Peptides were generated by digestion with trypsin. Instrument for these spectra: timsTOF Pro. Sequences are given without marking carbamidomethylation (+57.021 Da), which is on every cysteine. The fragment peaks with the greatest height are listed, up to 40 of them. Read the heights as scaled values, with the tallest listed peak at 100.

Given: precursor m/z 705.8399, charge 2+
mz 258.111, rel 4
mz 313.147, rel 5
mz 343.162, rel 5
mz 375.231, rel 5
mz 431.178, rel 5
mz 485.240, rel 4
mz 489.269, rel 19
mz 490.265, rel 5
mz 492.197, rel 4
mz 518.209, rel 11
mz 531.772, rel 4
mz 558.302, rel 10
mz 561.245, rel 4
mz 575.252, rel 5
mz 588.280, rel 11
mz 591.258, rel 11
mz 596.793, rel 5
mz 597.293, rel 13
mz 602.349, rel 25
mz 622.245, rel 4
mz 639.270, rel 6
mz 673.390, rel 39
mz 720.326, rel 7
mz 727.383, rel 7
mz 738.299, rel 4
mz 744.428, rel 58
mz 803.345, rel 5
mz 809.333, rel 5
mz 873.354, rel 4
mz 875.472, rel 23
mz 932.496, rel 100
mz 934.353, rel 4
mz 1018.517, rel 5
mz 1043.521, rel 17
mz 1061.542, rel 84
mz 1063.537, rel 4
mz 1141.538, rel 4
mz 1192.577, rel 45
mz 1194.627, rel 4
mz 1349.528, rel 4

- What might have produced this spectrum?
  AFMEGMAALNDIK
Assignment confidence: very high

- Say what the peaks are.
  375.231,y3
489.269,y4
602.349,y5
673.390,y6
744.428,y7
875.472,y8
932.496,y9
1061.542,y10
1192.577,y11
596.793,y11²⁺
738.299,b7
809.333,b8
1043.521,y10-H2O
588.280,y11-NH3²⁺
518.209,b5-H2O
343.162,int LND